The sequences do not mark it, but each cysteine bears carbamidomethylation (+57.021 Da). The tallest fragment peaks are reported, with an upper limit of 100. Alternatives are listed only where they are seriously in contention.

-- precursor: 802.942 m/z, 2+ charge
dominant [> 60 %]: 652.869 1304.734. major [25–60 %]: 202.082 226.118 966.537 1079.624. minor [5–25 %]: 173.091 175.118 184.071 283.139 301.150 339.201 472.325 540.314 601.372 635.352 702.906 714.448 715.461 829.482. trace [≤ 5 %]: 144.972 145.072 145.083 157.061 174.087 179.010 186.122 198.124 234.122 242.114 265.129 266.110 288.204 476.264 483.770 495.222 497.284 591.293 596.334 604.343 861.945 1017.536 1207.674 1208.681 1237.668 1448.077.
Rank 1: NSVPQIHDIELAIR (0.70); else NSVPQLHDIEIAIR (0.25)
Mass alone cannot separate the I and L versions.
Marked peaks (first sequence): 652.869 y11(2+); 1304.734 y11; 966.537 y8; 226.118 int. PQ; 1079.624 y9; 202.082 b2; 301.150 b3; 714.448 y6; 829.482 y7; 283.139 b3-H2O; 339.201 int. PQI; 540.314 y9(2+); 184.071 b2-H2O; 175.118 y1; 472.325 y4; 601.372 y5; 483.770 y8(2+); 174.087 a2; 1208.681 y10 M+1; 591.293 int. PQIHD; 1207.674 y10; 604.343 y10(2+); 288.204 y2; 198.124 int. PQ-CO; 476.264 int. PQIH; 495.222 int. HDIE

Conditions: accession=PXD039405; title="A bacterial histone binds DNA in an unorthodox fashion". Conditions of this sample: organism: Bdellovibrio bacteriovorus; material: cells; extract: whole cell extract; method: Q Exactive, HCD, 120 min gradient. Digest: trypsin. Note that fragmentation was by HCD.